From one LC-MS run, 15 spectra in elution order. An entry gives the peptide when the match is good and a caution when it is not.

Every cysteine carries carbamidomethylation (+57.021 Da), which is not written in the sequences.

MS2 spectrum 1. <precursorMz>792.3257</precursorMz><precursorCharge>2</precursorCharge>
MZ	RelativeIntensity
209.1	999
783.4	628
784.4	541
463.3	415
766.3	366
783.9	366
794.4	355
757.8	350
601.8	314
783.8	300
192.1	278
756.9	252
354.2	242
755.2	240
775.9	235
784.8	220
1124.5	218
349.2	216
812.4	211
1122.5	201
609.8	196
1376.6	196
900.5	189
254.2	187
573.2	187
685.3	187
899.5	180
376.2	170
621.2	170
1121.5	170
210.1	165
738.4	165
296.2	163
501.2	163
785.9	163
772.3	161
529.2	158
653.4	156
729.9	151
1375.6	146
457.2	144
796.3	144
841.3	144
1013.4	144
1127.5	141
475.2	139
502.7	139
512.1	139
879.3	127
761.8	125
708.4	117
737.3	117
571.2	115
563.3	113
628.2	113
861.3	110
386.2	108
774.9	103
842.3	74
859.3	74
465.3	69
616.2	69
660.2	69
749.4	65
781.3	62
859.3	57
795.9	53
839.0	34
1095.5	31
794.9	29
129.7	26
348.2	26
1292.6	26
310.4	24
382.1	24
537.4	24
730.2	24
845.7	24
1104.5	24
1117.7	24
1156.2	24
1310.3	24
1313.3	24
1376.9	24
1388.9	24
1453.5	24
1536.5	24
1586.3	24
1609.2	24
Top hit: AHSCN(deam)NSSYVDSNK, probability 95%
PTMs: deamidation on N5
Calculated mass: 1582.6318 Da
Precursor error: +3.2 ppm
Protein: Non-classical export protein 2 (NCE102, Q12207)
Species: Saccharomyces cerevisiae
Fragment assignments:
348.2  y3
463.3  y4
812.4  y7
899.5  y8
1013.4  y9
1375.6  y12
756.9  y13(2+)
209.1  b2
296.2  b3
571.2  b5
685.3  b6
772.3  b7
859.3  b8
1121.5  b10
708.4  y6-17
755.2  b7-17
841.3  b8-18
1104.5  b10-17
783.4  p-18(2+)

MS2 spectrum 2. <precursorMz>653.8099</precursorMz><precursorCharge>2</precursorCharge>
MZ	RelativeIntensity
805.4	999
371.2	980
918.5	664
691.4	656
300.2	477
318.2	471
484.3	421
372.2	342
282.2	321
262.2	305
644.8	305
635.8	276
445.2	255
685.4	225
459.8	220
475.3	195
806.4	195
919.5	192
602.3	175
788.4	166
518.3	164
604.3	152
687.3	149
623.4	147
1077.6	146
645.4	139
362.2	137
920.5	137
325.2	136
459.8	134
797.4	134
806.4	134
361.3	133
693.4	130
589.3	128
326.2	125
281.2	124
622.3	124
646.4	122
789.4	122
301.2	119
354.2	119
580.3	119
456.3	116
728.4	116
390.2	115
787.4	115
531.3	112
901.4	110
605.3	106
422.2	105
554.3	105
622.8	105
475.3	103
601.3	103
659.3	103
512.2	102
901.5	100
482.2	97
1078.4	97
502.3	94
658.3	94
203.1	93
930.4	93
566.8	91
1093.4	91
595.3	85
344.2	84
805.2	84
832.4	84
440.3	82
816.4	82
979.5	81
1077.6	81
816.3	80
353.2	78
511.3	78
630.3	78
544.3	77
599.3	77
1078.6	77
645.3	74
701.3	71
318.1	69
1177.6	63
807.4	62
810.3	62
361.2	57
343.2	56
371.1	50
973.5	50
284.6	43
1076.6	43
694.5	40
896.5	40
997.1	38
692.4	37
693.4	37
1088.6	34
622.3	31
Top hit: ETSALNSENVDK, probability 99%
PTMs: none
Calculated mass: 1305.6048 Da
Precursor error: +0.3 ppm
Protein: GTP-binding protein YPT31/YPT8 (YPT31, P38555)
Species: Saccharomyces cerevisiae
Fragment assignments:
262.2  y2
361.3  y3
475.3  y4
604.3  y5
691.4  y6
805.4  y7
918.5  y8
459.8  y8(2+)
1076.6  y10
1177.6  y11
589.3  y11(2+)
318.2  b3
502.3  b5
832.4  b8
343.2  y3-18
344.2  y3-17
787.4  y7-18
788.4  y7-17
901.4  y8-17
300.2  b3-18
371.2  b4-18
484.3  b5-18
599.3  b6-17
685.4  b7-18
203.1  a2
644.8  p-18(2+)
372.2  b4-18 M+1
692.4  y6 M+1
806.4  y7 M+1
919.5  y8 M+1

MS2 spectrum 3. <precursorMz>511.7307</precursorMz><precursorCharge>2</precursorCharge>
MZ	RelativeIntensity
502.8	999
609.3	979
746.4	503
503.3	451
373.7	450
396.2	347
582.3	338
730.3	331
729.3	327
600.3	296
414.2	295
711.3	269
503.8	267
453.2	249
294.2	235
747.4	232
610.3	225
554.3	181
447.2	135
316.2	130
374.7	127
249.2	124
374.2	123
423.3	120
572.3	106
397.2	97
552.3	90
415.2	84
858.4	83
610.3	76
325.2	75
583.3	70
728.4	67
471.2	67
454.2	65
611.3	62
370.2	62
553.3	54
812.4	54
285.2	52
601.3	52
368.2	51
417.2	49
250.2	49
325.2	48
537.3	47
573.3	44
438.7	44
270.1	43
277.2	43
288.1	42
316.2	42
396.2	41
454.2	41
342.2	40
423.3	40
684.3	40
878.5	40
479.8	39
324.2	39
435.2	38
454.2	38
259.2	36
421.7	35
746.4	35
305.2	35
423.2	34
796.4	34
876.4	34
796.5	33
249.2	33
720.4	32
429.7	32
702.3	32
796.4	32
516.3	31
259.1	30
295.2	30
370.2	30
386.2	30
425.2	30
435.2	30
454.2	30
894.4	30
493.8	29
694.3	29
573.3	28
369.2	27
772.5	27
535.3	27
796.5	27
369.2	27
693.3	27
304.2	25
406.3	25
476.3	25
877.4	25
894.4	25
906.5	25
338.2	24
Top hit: EFHGEEFK, probability 99%
PTMs: none
Calculated mass: 1021.4505 Da
Precursor error: -3.6 ppm
Protein: Putative Xaa-Pro aminopeptidase FRA1 (FRA1, Q07825)
Species: Saccharomyces cerevisiae
Fragment assignments:
294.2  y2
423.3  y3
552.3  y4
609.3  y5
746.4  y6
373.7  y6(2+)
447.2  y7(2+)
414.2  b3
471.2  b4
600.3  b5
729.3  b6
406.3  y3-17
535.3  y4-17
728.4  y6-18
259.2  b2-18
396.2  b3-18
453.2  b4-18
582.3  b5-18
711.3  b6-18
858.4  b7-18
249.2  a2
386.2  a3
572.3  a5
502.8  p-18(2+)
397.2  b3-18 M+1
415.2  b3 M+1
454.2  b4-18 M+1
583.3  b5-18 M+1
601.3  b5 M+1
610.3  y5 M+1
747.4  y6 M+1

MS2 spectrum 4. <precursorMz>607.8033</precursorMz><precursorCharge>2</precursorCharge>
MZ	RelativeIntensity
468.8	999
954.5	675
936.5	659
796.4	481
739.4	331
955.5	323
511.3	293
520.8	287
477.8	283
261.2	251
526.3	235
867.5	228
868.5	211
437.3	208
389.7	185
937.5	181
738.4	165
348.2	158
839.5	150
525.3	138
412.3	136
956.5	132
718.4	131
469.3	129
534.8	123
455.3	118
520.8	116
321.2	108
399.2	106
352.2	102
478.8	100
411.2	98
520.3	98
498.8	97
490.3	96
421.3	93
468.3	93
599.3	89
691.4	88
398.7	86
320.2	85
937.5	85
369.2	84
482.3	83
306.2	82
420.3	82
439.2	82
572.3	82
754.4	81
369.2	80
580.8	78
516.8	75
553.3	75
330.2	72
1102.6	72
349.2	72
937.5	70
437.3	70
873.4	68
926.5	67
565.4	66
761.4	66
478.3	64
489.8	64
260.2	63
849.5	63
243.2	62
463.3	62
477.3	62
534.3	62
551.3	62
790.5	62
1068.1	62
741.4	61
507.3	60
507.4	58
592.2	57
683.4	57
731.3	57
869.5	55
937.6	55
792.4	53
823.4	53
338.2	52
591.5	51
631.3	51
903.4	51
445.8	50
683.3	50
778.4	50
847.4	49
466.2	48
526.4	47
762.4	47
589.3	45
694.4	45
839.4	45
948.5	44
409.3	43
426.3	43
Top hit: M(ox)LSKNLYSN(deam)K, probability 60% or M(ox)LSKN(deam)LYSNK, probability 25%
Protein: Rotenone-insensitive NADH-ubiquinone oxidoreductase, mitochondrial (NDI1, P32340)
Species: Saccharomyces cerevisiae
Fragment assignments, taking the likeliest candidate:
349.2  y3
739.4  y6
867.5  y7
954.5  y8
261.2  b2
348.2  b3
243.2  b2-18
330.2  b3-18
572.3  b5-18
320.2  a3
936.5  b8-17 or y8-18
955.5  y8 M+1

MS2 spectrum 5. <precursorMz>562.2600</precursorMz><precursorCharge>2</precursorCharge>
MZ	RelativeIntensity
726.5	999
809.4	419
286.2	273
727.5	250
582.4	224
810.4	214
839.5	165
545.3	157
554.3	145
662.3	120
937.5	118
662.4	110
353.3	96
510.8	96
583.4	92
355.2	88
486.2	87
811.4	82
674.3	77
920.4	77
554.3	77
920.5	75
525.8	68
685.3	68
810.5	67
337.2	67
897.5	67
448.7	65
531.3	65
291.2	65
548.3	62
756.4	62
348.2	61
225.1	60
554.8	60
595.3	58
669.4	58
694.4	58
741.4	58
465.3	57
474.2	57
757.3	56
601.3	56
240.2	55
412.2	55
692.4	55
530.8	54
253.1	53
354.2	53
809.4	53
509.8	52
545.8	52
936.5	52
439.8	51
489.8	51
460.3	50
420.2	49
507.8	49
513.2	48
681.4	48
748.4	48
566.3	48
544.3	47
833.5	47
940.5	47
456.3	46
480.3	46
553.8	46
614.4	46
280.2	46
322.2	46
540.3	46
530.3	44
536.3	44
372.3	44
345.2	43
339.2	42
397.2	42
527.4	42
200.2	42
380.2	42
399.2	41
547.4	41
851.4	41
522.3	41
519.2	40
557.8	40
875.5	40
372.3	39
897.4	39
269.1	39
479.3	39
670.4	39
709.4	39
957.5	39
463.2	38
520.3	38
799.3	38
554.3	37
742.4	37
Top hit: WQFNQEGSK, probability 70%
Fragment assignments:
291.2  y3
420.2  y4
662.3  y6
809.4  y7
937.5  y8
833.5  b6
810.4  y7 M+1

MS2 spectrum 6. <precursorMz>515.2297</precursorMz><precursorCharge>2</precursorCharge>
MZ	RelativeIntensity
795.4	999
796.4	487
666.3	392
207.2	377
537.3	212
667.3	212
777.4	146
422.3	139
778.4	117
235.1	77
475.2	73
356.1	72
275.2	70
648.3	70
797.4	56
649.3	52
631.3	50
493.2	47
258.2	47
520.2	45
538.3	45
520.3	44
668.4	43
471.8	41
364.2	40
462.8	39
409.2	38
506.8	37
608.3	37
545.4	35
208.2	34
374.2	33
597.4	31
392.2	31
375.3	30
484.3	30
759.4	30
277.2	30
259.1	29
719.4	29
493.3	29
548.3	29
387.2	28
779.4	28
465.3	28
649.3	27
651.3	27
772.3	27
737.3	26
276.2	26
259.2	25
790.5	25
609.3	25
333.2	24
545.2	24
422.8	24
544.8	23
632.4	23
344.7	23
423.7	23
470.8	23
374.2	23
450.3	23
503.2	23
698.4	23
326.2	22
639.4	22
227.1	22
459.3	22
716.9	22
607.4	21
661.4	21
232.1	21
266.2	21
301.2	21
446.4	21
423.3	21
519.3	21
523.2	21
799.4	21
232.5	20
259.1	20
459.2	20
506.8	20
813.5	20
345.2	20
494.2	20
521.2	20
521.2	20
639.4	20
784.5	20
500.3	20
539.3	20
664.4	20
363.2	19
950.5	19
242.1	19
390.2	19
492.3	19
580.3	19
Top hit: SFEEDFQK, probability 99%
PTMs: none
Calculated mass: 1028.4451 Da
Precursor error: -0.2 ppm
Protein: Vacuolar cation-transporting ATPase YPK9 (YPK9, Q12697)
Species: Saccharomyces cerevisiae
Fragment assignments:
275.2  y2
422.3  y3
537.3  y4
666.3  y5
795.4  y6
235.1  b2
364.2  b3
493.2  b4
608.3  b5
258.2  y2-17
519.3  y4-18
520.2  y4-17
648.3  y5-18
777.4  y6-18
475.2  b4-18
737.3  b6-18
207.2  a2
538.3  y4 M+1
667.3  y5 M+1
796.4  y6 M+1

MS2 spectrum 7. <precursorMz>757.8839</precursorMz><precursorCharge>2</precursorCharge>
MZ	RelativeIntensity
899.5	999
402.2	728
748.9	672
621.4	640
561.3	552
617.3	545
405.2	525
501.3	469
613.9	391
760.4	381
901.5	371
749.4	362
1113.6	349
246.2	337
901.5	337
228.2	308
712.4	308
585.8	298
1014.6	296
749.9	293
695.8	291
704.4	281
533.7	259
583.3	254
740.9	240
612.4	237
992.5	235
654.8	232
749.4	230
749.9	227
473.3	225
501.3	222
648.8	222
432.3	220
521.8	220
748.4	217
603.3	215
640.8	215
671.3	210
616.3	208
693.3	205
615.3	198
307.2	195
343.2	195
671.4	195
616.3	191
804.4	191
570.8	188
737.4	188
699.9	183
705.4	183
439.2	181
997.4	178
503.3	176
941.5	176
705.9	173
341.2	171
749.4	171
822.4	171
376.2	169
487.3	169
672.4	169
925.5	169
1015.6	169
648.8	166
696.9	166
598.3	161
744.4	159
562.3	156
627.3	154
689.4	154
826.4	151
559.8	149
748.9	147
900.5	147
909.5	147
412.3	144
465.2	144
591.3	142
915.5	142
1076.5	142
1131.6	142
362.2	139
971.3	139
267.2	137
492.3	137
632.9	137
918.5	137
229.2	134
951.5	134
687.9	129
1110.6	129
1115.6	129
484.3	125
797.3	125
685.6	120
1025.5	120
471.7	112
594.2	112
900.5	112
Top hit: CIQVDPIQRPTTS, probability 99%
PTMs: only the fixed ones
Calculated mass: 1513.7559 Da
Precursor error: -1.7 ppm
Protein: Serine/threonine-protein kinase ENV7 (ENV7, Q12003)
Species: Saccharomyces cerevisiae
Fragment assignments:
405.2  y4
561.3  y5
689.4  y6
899.5  y8
1014.6  y9
1113.6  y10
621.4  y11(2+)
402.2  b3
501.3  b4
616.3  b5
826.4  b7
1110.6  b9
671.3  y6-18
484.3  b4-17
598.3  b5-18
246.2  a2
473.3  a4
748.9  p-18(2+)
562.3  y5 M+1
900.5  y8 M+1
1015.6  y9 M+1

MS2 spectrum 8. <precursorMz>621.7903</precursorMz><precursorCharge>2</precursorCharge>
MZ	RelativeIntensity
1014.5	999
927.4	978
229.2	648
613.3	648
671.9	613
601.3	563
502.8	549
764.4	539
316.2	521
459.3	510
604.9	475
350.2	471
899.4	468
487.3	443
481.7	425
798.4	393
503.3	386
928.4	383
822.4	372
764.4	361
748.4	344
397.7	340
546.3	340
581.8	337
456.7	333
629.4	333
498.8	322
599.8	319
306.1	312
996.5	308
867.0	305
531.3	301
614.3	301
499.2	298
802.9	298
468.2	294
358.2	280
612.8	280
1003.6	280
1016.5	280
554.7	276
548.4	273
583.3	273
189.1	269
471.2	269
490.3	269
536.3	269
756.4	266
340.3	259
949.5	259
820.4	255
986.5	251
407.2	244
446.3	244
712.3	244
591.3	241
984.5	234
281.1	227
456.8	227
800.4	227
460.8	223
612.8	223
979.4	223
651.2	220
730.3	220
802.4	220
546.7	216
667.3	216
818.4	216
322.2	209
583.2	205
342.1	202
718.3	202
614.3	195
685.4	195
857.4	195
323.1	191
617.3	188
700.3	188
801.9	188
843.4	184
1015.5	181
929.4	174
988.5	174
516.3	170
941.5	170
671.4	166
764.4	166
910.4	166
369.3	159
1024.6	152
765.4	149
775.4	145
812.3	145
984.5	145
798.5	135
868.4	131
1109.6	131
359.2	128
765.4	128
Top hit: ERSNNYYSPL, probability 98%
PTMs: none
Calculated mass: 1241.5677 Da
Precursor error: -1.3 ppm
Protein: Probable ATP-dependent permease (ADP1, P25371)
Species: Saccharomyces cerevisiae
Fragment assignments:
229.2  y2
316.2  y3
756.4  y6
487.3  b4
601.3  b5
764.4  b6
927.4  b7
1014.5  b8
583.3  b5-18
910.4  b7-17
996.5  b8-18
459.3  a4
612.8  p-18(2+)
928.4  b7 M+1
1015.5  b8 M+1

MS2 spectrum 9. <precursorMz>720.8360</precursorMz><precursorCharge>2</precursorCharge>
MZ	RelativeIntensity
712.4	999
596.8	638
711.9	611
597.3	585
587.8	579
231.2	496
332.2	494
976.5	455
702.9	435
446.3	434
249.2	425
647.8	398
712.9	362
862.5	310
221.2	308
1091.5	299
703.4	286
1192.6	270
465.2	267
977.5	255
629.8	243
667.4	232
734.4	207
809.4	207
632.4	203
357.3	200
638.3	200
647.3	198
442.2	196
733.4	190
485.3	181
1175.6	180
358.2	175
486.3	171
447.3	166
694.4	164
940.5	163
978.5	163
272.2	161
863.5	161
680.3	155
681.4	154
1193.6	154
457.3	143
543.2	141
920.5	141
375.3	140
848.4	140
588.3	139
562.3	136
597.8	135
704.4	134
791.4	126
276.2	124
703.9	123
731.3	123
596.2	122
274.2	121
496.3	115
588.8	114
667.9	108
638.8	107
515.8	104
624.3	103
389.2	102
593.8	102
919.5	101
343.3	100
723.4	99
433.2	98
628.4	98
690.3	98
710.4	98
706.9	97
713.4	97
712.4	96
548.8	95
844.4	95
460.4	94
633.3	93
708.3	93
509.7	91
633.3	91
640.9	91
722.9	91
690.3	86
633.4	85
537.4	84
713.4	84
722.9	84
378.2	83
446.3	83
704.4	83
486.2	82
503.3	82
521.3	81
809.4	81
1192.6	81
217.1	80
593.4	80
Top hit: FTTDGGETWAEVK, probability 99%
PTMs: none
Calculated mass: 1439.6569 Da
Precursor error: +0.4 ppm
Protein: Vacuolar protein sorting/targeting protein VPS10 (PEP1, P32319)
Species: Saccharomyces cerevisiae
Fragment assignments:
375.3  y3
446.3  y4
632.4  y5
733.4  y6
862.5  y7
919.5  y8
976.5  y9
1091.5  y10
1192.6  y11
596.8  y11(2+)
647.3  y12(2+)
249.2  b2
465.2  b4
708.3  b7
809.4  b8
357.3  y3-18
844.4  y7-18
1175.6  y11-17
231.2  b2-18
332.2  b3-18
690.3  b7-18
791.4  b8-18
221.2  a2
711.9  p-18(2+)
633.3  y5 M+1
863.5  y7 M+1
977.5  y9 M+1
1193.6  y11 M+1

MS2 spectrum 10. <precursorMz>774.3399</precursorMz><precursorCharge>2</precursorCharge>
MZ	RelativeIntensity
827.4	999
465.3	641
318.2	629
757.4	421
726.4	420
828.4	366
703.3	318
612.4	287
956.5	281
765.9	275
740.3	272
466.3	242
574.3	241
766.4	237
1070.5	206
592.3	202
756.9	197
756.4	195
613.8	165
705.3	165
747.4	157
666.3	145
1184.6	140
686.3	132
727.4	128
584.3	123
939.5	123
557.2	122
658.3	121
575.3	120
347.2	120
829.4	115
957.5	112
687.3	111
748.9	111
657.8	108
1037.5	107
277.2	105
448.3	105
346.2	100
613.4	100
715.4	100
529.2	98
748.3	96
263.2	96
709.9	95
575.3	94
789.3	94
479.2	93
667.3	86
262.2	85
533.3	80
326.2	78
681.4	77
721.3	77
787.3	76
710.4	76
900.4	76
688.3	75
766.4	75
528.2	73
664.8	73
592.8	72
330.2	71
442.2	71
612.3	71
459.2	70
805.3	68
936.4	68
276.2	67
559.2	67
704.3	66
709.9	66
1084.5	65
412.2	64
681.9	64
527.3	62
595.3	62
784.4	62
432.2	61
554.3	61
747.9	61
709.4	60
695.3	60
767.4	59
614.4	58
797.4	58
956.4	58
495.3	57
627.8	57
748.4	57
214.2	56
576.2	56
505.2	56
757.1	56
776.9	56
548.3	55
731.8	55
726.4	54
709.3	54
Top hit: ESFNNETNFFNGK, probability 99%
PTMs: none
Calculated mass: 1546.6688 Da
Precursor error: -2.3 ppm
Protein: NPC intracellular sterol transporter 1-related protein 1 (NCR1, Q12200)
Species: Saccharomyces cerevisiae
Fragment assignments:
318.2  y3
465.3  y4
612.4  y5
726.4  y6
827.4  y7
956.5  y8
1070.5  y9
1184.6  y10
592.8  y10(2+)
666.3  y11(2+)
709.9  y12(2+)
592.3  b5
721.3  b6
936.4  b8
448.3  y4-17
595.3  y5-17
709.4  y6-17
939.5  y8-17
346.2  b3-18
574.3  b5-18
703.3  b6-18
805.3  b7-17
466.3  y4 M+1
613.4  y5 M+1
727.4  y6 M+1
828.4  y7 M+1
957.5  y8 M+1

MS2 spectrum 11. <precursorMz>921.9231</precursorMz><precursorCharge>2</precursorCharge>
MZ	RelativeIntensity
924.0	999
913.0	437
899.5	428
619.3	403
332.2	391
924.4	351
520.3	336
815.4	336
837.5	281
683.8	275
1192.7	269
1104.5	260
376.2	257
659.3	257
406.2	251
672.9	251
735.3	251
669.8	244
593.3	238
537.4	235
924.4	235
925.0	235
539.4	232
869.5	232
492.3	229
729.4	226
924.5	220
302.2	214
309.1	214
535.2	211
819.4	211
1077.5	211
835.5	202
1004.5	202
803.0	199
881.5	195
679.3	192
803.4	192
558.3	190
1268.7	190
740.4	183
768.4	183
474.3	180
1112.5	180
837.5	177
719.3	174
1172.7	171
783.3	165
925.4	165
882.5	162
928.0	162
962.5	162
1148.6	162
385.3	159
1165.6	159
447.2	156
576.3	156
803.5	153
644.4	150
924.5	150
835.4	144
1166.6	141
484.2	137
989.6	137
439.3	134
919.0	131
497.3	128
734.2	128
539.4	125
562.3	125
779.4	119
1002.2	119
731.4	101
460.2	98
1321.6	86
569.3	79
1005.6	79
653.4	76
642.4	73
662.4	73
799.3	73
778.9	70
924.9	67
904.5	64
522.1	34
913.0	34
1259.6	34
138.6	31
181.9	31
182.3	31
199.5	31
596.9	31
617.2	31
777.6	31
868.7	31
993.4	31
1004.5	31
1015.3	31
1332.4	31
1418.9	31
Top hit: PFSDETGDIIDSEVYR, probability 60%
Fragment assignments:
653.4  y5
768.4  y6
881.5  y7
332.2  b3
447.2  b4
576.3  b5
734.2  b7
962.5  b9
1148.6  y10-18
558.3  b5-18
659.3  b6-18
1259.6  b12-18
913.0  p-18(2+)

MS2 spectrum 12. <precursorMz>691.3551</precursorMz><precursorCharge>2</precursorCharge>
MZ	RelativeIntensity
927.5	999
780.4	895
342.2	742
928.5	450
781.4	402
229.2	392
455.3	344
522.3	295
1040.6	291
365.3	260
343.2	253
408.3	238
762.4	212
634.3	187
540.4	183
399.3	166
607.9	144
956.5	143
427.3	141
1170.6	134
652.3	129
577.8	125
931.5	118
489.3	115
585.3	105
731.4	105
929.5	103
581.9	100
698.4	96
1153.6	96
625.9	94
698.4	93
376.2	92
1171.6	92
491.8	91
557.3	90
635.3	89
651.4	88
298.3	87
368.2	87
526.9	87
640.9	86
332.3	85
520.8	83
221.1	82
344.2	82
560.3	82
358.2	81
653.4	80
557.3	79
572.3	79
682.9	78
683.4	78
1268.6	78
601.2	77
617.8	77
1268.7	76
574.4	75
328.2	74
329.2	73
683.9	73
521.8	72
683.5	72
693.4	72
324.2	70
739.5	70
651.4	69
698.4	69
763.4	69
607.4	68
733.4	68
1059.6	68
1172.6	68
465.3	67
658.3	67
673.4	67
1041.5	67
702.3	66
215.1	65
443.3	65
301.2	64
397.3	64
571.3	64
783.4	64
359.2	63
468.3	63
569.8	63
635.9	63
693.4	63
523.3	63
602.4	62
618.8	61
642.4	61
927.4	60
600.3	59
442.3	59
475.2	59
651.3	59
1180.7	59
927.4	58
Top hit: IDLLFEENNFK, probability 99%
PTMs: none
Calculated mass: 1380.6925 Da
Precursor error: +2.3 ppm
Protein: Rotenone-insensitive NADH-ubiquinone oxidoreductase, mitochondrial (NDI1, P32340)
Species: Saccharomyces cerevisiae
Fragment assignments:
408.3  y3
522.3  y4
651.4  y5
780.4  y6
927.5  y7
1040.6  y8
520.8  y8(2+)
1153.6  y9
1268.6  y10
229.2  b2
342.2  b3
455.3  b4
602.4  b5
731.4  b6
634.3  y5-17
762.4  y6-18
324.2  b3-18
956.5  b8-18
427.3  a4
574.4  a5
523.3  y4 M+1
635.3  y5-17 M+1
781.4  y6 M+1
928.5  y7 M+1
1041.5  y8 M+1

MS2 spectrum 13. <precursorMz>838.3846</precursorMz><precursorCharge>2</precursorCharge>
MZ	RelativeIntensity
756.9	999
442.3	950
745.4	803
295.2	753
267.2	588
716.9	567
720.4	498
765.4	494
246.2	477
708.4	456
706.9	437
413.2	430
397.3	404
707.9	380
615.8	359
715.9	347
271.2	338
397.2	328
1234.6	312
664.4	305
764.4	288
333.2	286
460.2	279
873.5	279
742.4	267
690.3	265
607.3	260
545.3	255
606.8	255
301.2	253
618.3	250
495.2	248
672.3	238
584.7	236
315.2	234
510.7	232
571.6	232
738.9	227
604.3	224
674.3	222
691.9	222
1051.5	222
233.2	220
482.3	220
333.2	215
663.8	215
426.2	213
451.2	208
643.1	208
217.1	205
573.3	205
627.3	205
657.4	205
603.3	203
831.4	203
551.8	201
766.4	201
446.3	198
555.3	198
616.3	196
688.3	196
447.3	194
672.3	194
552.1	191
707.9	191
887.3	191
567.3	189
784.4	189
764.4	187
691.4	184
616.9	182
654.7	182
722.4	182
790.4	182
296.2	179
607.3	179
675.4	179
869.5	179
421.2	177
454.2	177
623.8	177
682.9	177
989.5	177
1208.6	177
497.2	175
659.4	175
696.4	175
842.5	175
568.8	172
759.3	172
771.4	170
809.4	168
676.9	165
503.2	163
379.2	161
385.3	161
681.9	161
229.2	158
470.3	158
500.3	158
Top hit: FFFMDDKPSDISVQ, probability 99%
PTMs: none
Calculated mass: 1674.7600 Da
Precursor error: -3.2 ppm
Protein: Endoplasmic reticulum transmembrane helix translocase (SPF1, P39986)
Species: Saccharomyces cerevisiae
Fragment assignments:
246.2  y2
333.2  y3
446.3  y4
745.4  y7
873.5  y8
1234.6  y11
295.2  b2
442.3  b3
573.3  b4
688.3  b5
615.8  b10(2+)
715.9  b12(2+)
229.2  y2-17
315.2  y3-18
555.3  b4-18
267.2  a2
545.3  a4

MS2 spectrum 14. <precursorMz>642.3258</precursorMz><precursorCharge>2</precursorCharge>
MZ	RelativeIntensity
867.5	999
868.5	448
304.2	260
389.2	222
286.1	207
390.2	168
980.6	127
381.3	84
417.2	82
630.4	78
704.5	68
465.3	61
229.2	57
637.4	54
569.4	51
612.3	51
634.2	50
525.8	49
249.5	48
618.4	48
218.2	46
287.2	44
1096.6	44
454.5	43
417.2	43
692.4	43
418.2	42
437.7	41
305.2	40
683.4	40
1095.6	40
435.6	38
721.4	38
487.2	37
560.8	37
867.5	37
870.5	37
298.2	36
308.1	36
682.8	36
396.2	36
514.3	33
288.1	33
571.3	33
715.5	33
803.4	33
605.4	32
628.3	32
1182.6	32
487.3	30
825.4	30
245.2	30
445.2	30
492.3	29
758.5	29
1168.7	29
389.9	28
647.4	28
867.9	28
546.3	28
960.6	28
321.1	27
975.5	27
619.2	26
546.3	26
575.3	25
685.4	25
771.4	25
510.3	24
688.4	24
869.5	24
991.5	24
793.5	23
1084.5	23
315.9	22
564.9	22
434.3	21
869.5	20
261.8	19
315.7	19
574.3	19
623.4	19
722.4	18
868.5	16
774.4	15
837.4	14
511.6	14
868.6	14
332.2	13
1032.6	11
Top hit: TSDIPFLESFK, probability 99%
PTMs: none
Calculated mass: 1282.6445 Da
Precursor error: -5.8 ppm
Protein: Uncharacterized protein ANR2 (ANR2, P36090)
Species: Saccharomyces cerevisiae
Fragment assignments:
381.3  y3
510.3  y4
867.5  y7
980.6  y8
1095.6  y9
1182.6  y10
304.2  b3
417.2  b4
514.3  b5
774.4  b7
492.3  y4-18
605.4  y5-18
286.1  b3-18
389.2  a4

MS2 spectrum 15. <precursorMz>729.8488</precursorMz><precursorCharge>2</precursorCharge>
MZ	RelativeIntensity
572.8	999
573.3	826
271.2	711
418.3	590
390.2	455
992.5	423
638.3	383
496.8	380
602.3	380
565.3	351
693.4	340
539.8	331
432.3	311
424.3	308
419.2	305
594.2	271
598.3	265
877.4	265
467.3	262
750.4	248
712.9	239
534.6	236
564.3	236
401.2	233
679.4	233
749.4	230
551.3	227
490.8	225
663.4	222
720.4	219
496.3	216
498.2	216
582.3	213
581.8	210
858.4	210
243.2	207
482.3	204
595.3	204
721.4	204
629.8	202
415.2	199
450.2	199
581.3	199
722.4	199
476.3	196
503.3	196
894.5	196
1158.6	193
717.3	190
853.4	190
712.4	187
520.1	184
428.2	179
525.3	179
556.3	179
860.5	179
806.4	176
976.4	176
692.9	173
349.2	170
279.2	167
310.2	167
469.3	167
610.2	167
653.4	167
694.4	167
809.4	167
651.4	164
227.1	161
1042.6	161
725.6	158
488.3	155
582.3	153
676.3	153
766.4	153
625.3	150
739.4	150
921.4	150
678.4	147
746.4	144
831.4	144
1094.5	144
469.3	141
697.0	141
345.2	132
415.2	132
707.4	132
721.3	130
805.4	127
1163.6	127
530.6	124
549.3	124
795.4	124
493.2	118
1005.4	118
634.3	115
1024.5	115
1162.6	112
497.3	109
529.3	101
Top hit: NGVFFNSPETSLF, probability 99%
PTMs: none
Calculated mass: 1457.6827 Da
Precursor error: +0.2 ppm
Protein: Altered inheritance of mitochondria protein 6 (AIM6, Q07716)
Species: Saccharomyces cerevisiae
Fragment assignments:
279.2  y2
467.3  y4
693.4  y6
894.5  y8
271.2  b3
418.3  b4
565.3  b5
679.4  b6
766.4  b7
992.5  b9
877.4  y8-17
1024.5  y9-17
401.2  b4-17
749.4  b7-17
1162.6  b11-18
1163.6  b11-17
243.2  a3
390.2  a4
694.4  y6 M+1

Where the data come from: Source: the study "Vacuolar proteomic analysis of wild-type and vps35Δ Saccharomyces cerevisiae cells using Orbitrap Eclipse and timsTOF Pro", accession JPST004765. Sample origin: Saccharomyces cerevisiae. Digest: trypsin. Low-resolution MS/MS; allow 0.5 m/z on fragment masses.